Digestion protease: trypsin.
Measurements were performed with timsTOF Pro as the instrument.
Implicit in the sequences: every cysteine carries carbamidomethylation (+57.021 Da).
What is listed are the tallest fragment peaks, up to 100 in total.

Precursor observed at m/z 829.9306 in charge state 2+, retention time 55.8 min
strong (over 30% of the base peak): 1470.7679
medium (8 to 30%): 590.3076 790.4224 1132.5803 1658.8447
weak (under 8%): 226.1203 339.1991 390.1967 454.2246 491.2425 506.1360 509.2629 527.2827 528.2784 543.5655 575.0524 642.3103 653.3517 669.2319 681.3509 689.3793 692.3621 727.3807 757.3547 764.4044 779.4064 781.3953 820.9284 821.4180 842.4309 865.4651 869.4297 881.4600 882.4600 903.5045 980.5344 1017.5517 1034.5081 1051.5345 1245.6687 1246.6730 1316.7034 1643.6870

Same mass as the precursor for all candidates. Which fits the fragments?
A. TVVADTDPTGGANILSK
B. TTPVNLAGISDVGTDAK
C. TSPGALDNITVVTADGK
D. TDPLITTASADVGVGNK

C fits best.

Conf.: confident
Fragment annotation: 390.20 is y4; 491.24 is y5; 590.31 is y6; 689.38 is y7; 790.42 is y8; 903.50 is y9; 1017.55 is y10; 1132.58 is y11; 1245.67 is y12; 1316.70 is y13; 1470.77 is y15; 779.41 is y16^2; 527.28 is b6; 642.31 is b7; 869.43 is b9; 727.38 is y15-NH3^2; 509.26 is b6-H2O; 1051.53 is b11-H2O; 820.93 is p-H2O^2; 821.42 is p-NH3^2; 1658.84 is p; 339.20 is PGAL internal; 454.22 is PGALD internal; 1246.67 is y12 M+1